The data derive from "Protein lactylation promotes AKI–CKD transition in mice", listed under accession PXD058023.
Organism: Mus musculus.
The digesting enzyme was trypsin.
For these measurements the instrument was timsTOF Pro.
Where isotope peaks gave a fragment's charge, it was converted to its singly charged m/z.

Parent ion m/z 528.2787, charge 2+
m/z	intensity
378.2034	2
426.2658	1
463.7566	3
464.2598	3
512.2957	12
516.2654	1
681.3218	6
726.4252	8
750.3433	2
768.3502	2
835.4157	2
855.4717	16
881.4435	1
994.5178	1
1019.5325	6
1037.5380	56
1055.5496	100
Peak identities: {"y4": 512.2957, "y5": 726.4252, "y6": 855.4717, "y7++": 463.7566, "b6": 768.3502, "b7": 881.4435, "b6-H2O": 750.3433, "p": 1055.5496, "y7++ M+1": 464.2598}
Top hit: EAEK[+86.0368]SHLR
Reliability: 90%
Modifications: hydroxyisobutyrylation on K4
Precursor mass error: +2.0 ppm
Organism: Mus musculus
Termini: one end was not made by the enzyme